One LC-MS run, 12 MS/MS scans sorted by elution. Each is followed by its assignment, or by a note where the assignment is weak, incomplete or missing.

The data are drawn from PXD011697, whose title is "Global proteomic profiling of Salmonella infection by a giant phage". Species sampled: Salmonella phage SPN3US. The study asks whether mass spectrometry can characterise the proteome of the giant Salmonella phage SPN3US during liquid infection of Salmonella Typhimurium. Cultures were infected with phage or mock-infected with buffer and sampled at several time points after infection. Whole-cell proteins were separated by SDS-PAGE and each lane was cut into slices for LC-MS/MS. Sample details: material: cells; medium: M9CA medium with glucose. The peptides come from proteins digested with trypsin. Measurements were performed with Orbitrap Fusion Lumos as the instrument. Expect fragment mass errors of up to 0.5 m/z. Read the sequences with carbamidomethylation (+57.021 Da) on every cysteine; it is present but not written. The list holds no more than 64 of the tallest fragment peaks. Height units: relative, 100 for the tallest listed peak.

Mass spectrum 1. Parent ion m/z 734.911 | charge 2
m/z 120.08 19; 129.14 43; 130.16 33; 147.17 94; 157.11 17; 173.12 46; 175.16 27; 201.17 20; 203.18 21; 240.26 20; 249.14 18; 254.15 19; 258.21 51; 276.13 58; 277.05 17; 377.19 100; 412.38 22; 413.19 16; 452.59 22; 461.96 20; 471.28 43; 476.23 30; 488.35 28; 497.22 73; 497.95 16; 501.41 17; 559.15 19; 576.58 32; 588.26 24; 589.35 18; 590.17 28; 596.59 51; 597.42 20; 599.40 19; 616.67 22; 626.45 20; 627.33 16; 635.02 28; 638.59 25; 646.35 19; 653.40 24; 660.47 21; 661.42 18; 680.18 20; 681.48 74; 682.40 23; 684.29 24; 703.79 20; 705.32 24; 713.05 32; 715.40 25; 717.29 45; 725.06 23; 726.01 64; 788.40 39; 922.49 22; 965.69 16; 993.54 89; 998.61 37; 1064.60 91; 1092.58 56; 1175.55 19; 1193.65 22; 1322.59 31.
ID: TVNRPLPSGAVTEK - 0.99
Ion assignments: 129.14 -> y1-H2O, 147.17 -> y1, 173.12 -> a2, 201.17 -> b2, 276.13 -> y2, 377.19 -> y3, 461.96 -> b9^2, 471.28 -> b4, 476.23 -> y4, 497.22 -> b10^2, 635.02 -> y12^2, 653.40 -> a6, 681.48 -> b6, 682.40 -> b6 13C, 684.29 -> y13^2, 726.01 -> precursor-H2O^2, 788.40 -> y8, 922.49 -> b9, 993.54 -> b10, 998.61 -> y10, 1092.58 -> b11, 1175.55 -> b12-H2O, 1193.65 -> b12, 1322.59 -> b13

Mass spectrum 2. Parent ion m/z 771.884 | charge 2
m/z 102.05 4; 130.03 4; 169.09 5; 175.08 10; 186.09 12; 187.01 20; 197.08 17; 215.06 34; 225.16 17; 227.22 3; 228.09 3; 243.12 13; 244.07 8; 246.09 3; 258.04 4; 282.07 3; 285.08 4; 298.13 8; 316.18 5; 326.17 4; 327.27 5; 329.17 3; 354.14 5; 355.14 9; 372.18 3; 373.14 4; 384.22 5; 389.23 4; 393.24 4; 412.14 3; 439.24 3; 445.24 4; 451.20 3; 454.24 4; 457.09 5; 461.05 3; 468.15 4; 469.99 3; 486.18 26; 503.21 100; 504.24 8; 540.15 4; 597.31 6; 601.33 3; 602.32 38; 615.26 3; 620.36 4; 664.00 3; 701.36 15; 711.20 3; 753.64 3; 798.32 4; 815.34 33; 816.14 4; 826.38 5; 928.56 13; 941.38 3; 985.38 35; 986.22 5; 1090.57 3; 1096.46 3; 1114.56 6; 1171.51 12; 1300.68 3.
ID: ELEGEGLNVVPCAR - 0.99
Ion assignments: 102.05 -> a1, 175.08 -> y1, 215.06 -> a2, 225.16 -> b2-H2O, 243.12 -> b2, 246.09 -> y2, 354.14 -> b3-H2O, 355.14 -> b3-NH3, 372.18 -> b3, 389.23 -> y3-NH3, 486.18 -> y4-NH3, 503.21 -> y4, 504.24 -> y4 13C, 540.15 -> b5-H2O, 597.31 -> b6-H2O, 602.32 -> y5, 615.26 -> b6, 701.36 -> y6, 798.32 -> y7-NH3, 815.34 -> y7, 816.14 -> y7 13C, 928.56 -> y8, 941.38 -> b9, 985.38 -> y9, 986.22 -> y9 13C, 1096.46 -> y10-H2O, 1114.56 -> y10, 1171.51 -> y11, 1300.68 -> y12

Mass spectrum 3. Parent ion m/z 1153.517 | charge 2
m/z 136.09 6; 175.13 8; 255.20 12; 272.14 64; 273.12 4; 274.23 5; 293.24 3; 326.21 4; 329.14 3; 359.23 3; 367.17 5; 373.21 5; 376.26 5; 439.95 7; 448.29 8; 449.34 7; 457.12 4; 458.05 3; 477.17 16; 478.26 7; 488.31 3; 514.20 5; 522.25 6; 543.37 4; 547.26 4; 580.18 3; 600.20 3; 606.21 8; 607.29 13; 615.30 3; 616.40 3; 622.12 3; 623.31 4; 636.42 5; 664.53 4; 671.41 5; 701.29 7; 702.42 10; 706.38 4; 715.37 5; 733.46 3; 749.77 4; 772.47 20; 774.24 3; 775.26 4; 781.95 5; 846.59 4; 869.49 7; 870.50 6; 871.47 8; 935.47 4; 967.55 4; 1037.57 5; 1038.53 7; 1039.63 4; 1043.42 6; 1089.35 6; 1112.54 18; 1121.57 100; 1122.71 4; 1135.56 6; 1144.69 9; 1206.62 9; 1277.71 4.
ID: ENELEEAVM[Oxidation]SDRDTGAAAEPR - 0.99
Ion assignments: 175.13 -> y1, 255.20 -> y2-NH3, 272.14 -> y2, 373.21 -> b3, 543.37 -> y5, 615.30 -> b5, 671.41 -> y7, 772.47 -> y8, 781.95 -> y15^2, 869.49 -> y9-H2O, 967.55 -> y18^2, 1144.69 -> precursor-H2O^2

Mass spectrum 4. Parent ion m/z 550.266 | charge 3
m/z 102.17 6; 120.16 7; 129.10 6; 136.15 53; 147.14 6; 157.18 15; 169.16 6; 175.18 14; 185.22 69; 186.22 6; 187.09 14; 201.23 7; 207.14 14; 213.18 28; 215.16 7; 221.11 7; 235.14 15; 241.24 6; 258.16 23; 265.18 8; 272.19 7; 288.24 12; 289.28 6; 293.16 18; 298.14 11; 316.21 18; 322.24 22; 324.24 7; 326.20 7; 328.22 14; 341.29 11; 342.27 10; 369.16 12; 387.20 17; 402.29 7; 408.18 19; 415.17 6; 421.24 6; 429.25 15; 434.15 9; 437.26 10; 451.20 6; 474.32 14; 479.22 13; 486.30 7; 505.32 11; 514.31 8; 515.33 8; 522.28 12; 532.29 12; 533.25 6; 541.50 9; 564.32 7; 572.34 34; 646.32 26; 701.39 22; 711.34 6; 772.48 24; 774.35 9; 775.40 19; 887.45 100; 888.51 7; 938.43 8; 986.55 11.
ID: ALSNPDLYEGDGELR - 0.99
Ion assignments: 136.15 -> imm Y, 157.18 -> a2 or y1-H2O, 175.18 -> y1, 185.22 -> b2, 272.19 -> b3, 288.24 -> y2, 369.16 -> b4-NH3, 474.32 -> y4, 572.34 -> y5-NH3, 646.32 -> y6, 711.34 -> b7, 775.40 -> y7, 938.43 -> y8

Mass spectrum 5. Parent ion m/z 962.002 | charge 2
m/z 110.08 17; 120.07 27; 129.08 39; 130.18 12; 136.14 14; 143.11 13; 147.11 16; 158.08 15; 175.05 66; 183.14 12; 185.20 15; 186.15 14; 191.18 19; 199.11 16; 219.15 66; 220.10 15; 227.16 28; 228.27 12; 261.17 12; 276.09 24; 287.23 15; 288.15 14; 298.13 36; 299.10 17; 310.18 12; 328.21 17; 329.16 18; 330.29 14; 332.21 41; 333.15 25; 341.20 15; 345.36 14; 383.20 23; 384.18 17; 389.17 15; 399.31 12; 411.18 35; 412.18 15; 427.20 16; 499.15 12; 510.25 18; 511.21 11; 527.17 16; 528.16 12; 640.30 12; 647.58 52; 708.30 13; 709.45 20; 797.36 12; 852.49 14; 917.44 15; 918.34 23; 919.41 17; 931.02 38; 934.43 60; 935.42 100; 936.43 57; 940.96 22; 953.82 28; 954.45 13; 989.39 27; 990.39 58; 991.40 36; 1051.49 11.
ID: FALIGESRDPEYTVGLR - 0.90
Ion assignments: 136.14 -> imm Y, 158.08 -> y1-NH3, 175.05 -> y1, 191.18 -> a2, 219.15 -> b2, 328.21 -> y3-NH3, 332.21 -> b3, 345.36 -> y3, 427.20 -> b4-H2O or y4-NH3, 708.30 -> y6, 917.44 -> y8-NH3, 934.43 -> y8, 989.39 -> b9

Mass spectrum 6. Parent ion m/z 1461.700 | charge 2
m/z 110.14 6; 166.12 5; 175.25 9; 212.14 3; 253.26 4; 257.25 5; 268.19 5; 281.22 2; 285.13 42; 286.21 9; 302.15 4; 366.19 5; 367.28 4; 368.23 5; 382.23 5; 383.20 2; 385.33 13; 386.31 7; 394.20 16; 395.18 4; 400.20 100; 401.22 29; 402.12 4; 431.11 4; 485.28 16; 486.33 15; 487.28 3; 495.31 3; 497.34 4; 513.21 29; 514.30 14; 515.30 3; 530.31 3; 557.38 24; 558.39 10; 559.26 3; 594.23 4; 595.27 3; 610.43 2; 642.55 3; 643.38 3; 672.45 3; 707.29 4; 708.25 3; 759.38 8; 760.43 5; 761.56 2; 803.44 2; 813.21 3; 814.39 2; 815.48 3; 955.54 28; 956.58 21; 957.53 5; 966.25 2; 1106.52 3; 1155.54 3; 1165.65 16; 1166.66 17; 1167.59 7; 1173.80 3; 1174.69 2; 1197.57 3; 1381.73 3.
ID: FHDIPGM[Oxidation]EYLCYSQPLPVSDATPLR - 0.99
Ion assignments: 110.14 -> imm H, 175.25 -> y1, 257.25 -> a2, 285.13 -> b2, 368.23 -> y3-NH3, 382.23 -> b3-H2O, 385.33 -> y3, 400.20 -> b3, 401.22 -> b3 13C, 485.28 -> a4, 486.33 -> y4, 487.28 -> y4 13C, 495.31 -> b4-H2O, 513.21 -> b4, 557.38 -> y5, 558.39 -> y5 13C, 610.43 -> b5, 672.45 -> y6, 759.38 -> y7, 814.39 -> b7, 955.54 -> y9, 956.58 -> y9 13C, 1106.52 -> b9, 1165.65 -> y11

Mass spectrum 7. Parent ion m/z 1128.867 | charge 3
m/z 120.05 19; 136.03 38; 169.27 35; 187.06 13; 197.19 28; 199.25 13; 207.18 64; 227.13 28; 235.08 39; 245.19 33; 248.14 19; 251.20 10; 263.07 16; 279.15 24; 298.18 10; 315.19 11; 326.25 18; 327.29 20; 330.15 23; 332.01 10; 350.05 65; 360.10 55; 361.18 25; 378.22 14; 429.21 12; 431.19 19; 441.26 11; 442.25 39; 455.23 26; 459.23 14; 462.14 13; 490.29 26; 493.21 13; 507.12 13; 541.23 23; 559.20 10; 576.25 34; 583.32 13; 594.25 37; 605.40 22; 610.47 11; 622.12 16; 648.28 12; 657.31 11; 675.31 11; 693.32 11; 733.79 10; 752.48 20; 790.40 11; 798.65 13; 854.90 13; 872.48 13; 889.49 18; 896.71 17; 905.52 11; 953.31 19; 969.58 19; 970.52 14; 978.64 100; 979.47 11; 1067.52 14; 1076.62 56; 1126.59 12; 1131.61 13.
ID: SFDEDVDYYVPVPEVEKLENQHFDEITK - 0.90
Ion assignments: 120.05 -> imm F, 136.03 -> imm Y, 207.18 -> a2, 235.08 -> b2, 248.14 -> y2, 350.05 -> b3, 490.29 -> y4, 576.25 -> b5-H2O, 594.25 -> b5, 605.40 -> y5, 675.31 -> b6-H2O, 693.32 -> b6, 752.48 -> y6, 889.49 -> y7, 953.31 -> b8-H2O, 969.58 -> y24^3 or y16-H2O^2, 978.64 -> y16^2, 1076.62 -> y18^2, 1131.61 -> y9

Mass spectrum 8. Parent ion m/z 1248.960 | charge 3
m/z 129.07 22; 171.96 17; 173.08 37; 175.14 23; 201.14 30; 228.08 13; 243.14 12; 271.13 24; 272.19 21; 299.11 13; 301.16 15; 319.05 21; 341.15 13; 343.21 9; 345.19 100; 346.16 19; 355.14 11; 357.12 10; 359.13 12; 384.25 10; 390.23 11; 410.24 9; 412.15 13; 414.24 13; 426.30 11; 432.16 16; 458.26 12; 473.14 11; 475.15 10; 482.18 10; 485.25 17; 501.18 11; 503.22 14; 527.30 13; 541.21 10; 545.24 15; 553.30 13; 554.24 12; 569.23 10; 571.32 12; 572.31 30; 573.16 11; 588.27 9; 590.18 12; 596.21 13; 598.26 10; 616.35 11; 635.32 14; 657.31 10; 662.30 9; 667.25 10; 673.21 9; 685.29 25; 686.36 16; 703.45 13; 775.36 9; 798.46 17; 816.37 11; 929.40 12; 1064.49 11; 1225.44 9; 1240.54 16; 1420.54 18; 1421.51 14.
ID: TVASCALLQAATQLGYQTVGYKPVASGSEMTTDGLR - 0.90
Ion assignments: 173.08 -> a2 or y3^2, 175.14 -> y1, 201.14 -> b2, 341.15 -> b4-H2O, 345.19 -> y3, 359.13 -> b4, 501.18 -> b5-H2O, 572.31 -> b6-H2O, 573.16 -> b6-H2O 13C, 590.18 -> b6, 657.31 -> y19^3, 662.30 -> y6 or y13^2, 685.29 -> b7-H2O, 703.45 -> b7, 775.36 -> y7-H2O or y15^2, 798.46 -> b8-H2O, 816.37 -> b8, 1420.54 -> y14, 1421.51 -> y14 13C

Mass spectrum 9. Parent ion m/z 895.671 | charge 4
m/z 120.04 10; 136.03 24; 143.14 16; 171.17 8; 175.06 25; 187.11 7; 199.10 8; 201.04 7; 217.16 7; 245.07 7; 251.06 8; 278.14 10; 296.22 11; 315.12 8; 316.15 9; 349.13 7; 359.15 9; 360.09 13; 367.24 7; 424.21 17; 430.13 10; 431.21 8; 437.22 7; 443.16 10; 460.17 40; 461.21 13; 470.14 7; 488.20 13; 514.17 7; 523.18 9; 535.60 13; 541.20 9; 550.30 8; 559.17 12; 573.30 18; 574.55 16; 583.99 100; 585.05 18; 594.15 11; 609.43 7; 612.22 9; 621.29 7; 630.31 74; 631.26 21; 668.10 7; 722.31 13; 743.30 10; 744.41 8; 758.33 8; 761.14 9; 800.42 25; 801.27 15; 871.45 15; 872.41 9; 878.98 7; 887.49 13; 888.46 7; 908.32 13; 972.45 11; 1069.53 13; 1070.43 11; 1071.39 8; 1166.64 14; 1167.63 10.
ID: AAGDDEAMFYDEDYVTALEHGLPPTAGLGIGIDR - 0.99
Ion assignments: 120.04 -> imm F, 136.03 -> imm Y, 143.14 -> b2, 175.06 -> y1, 315.12 -> b4, 430.13 -> b5, 443.16 -> y4-NH3, 460.17 -> y4, 461.21 -> y4 13C, 541.20 -> b6-H2O, 559.17 -> b6, 573.30 -> y5, 583.99 -> y12^2, 612.22 -> b7-H2O or y6-H2O, 630.31 -> y6, 631.26 -> y6 13C, 743.30 -> y7 or b8-H2O, 761.14 -> b8, 800.42 -> y8, 801.27 -> y8 13C, 871.45 -> y9, 872.41 -> y9 13C, 908.32 -> b9, 972.45 -> y10, 1069.53 -> y11, 1071.39 -> b10, 1166.64 -> y12, 1167.63 -> y12 13C

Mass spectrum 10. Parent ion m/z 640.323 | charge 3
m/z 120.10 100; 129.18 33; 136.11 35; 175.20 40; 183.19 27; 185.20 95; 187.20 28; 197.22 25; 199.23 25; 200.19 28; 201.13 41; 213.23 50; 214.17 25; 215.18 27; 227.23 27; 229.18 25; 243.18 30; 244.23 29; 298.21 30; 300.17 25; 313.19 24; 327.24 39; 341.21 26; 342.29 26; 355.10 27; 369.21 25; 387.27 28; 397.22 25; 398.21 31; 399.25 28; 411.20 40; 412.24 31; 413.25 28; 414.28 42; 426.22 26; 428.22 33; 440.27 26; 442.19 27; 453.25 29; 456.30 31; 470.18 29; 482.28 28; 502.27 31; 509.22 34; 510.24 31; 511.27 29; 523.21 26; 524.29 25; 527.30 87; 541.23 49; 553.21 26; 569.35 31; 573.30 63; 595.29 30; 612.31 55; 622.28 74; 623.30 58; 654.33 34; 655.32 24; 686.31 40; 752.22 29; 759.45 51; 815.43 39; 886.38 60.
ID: DNQESAQLFAELADVIR - 0.90
Ion assignments: 120.10 -> imm F, 175.20 -> y1, 369.21 -> y3-H2O, 387.27 -> y3, 470.18 -> b4-NH3, 502.27 -> y4, 553.21 -> b10^2, 573.30 -> y5, 686.31 -> y6, 815.43 -> y7, 886.38 -> b8 or y8

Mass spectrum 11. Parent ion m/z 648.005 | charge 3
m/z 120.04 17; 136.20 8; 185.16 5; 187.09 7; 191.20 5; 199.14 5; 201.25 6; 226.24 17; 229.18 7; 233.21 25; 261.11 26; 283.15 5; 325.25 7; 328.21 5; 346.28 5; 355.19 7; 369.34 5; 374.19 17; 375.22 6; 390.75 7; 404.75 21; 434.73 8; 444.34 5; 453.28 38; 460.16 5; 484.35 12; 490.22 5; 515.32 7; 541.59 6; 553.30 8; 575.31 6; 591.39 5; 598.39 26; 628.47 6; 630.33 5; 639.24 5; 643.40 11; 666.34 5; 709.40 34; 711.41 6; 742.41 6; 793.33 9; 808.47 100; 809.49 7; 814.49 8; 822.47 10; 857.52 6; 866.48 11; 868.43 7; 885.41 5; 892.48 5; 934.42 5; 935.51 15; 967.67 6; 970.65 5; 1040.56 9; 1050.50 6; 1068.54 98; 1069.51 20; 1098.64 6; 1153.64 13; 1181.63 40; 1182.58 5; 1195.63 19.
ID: AQEIVPVETITCDPTLR - 0.45; alternatively another sequence or form - 0.55
Ion assignments: 484.35 -> b9^2, 591.39 -> b11^2, 709.40 -> a7, 866.48 -> b8, 967.67 -> b9, 1181.63 -> b11, 1182.58 -> b11 13C

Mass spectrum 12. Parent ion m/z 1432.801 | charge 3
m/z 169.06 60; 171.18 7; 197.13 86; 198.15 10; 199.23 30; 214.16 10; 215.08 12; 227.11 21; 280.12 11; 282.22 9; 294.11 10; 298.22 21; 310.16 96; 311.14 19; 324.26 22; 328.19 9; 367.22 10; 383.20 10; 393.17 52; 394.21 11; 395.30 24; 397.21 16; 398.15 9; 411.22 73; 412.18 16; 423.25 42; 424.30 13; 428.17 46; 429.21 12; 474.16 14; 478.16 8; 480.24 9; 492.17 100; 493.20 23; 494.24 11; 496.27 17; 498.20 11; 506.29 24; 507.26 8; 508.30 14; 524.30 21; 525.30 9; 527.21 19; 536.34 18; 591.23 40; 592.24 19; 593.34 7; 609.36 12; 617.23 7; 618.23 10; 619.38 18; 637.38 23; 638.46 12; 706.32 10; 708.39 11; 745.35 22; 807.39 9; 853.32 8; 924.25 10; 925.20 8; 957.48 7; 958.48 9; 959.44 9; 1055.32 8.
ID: ILPVLTPTVVVGTDLETLALRPDAYILTLANVAFDVPTM[Oxidation]K - 0.90
Ion assignments: 199.23 -> a2, 227.11 -> b2, 294.11 -> y2, 324.26 -> b3, 395.30 -> y3 or a4, 423.25 -> b4, 424.30 -> b4 13C, 474.16 -> y4-H2O, 492.17 -> y4, 493.20 -> y4 13C, 536.34 -> b5, 591.23 -> y5, 592.24 -> y5 13C, 609.36 -> a6, 619.38 -> b6-H2O, 637.38 -> b6, 638.46 -> b6 13C, 706.32 -> y6, 853.32 -> y7